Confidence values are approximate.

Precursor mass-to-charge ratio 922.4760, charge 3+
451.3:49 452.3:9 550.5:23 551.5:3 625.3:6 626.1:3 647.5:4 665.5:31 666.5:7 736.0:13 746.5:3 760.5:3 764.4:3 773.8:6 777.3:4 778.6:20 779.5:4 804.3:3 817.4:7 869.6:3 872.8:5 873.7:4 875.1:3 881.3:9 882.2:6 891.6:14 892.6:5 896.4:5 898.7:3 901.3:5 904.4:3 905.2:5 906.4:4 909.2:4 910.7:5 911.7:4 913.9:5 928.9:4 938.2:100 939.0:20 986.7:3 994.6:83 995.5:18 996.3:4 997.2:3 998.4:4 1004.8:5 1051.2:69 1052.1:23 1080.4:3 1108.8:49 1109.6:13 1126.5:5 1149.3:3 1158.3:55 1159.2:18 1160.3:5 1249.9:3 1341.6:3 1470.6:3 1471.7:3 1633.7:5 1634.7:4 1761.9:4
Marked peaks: y(1) +K[+304.2071] 451.3, y(2) +V 550.5, y(3) +D 665.5, y(4) +L 778.6, y(5) +L 891.6, y(6) +I 1004.8, b(5) 998.4, b(6) +Q 1126.5, b(8) +SQ 1341.6, b(9) +E 1470.6, b(9) 2+ 736.0, b(10) +Y 1633.7, b(10) 2+ 817.4, b(11) +Q 1761.9, b(11) 2+ 881.3, b(12) 2+ +I 938.2, b(13) 2+ +L 994.6, b(14) 2+ +L 1051.2, b(15) 2+ +D 1108.8, b(16) 2+ +V 1158.3, y(3)-H2O 647.5, y(4)-H2O 760.5, y(6)-H2O 986.7, b(12)-H2O 2+ 928.9, y(1) iso1 452.3, y(2) iso1 551.5, y(3) iso1 666.5, y(4) iso1 779.5, y(5) iso1 892.6, b(9) iso1 1471.7, b(10) iso1 1634.7
Candidate: [+304.2071]-C[+57.0215]EM[+15.9949]EQQSQEYQILLDVK[+304.2071]
Confidence: 0.99
Modifications: a TMTpro tag on the N-terminus, carbamidomethylation on C1, oxidation on M3 and a TMTpro tag on K17; Share of listed intensity explained: 75%; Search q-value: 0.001; Protein: Keratin, type I cytoskeletal 16 (KRT16, P08779); Measured neutral mass: 2764.406 Da; Residues whose order the peaks leave open: C1-Q5, S7-Q8

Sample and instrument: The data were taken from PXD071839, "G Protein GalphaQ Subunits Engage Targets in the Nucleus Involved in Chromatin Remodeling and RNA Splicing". Sampled organism(s): Homo sapiens. Recorded for this sample: strain: HEK293A; material: cells; extract: streptavidin pulldown of biotinylated proteins; multiplexed conditions: Galphaq(Q209L)-TurboID, Galphaq(wild type)-TurboID, TurboID-CaaX control. Protease used: trypsin. Acquisition: CID on Orbitrap Fusion. Fragment tolerance: 0.5 m/z.